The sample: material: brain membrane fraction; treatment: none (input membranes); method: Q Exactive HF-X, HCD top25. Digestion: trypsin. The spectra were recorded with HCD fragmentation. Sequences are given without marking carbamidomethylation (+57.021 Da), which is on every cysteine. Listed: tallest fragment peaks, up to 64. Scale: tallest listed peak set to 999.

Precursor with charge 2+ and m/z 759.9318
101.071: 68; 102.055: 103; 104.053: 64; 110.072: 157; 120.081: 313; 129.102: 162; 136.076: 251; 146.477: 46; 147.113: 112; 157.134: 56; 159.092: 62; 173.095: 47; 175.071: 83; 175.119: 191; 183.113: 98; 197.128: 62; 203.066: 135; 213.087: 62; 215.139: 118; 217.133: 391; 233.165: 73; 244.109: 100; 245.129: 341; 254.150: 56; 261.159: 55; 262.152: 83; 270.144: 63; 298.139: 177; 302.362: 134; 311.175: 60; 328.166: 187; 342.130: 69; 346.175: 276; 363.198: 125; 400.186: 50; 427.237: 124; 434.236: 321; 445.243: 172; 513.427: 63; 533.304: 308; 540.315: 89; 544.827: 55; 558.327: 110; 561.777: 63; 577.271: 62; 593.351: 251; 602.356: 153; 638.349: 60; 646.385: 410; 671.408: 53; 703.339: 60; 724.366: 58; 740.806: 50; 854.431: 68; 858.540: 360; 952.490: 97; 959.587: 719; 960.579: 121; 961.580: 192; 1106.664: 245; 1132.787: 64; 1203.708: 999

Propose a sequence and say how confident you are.
DSLPFTVILVASTR
Certainty: confident

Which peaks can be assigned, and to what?
175.119 [y1], 363.198 [y3], 434.236 [y4], 533.304 [y5], 646.385 [y6], 858.540 [y8], 959.587 [y9], 1106.664 [y10], 1203.708 [y11], 602.356 [y11^2+], 203.066 [b2], 346.175 [y3-NH3], 544.827 [y10-H2O^2+], 593.351 [y11-H2O^2+], 298.139 [b3-H2O], 175.071 [a2], 217.133 [internal PF-CO], 245.129 [internal PF], 445.243 [internal SLPF], 558.327 [internal PFTVI], 671.408 [internal PFTVIL], 120.081 [immonium F], 960.579 [y9 M+1]

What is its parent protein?
Ras-specific guanine nucleotide-releasing factor 1 (Rasgrf1, P27671, Mus musculus), residues 560 to 573.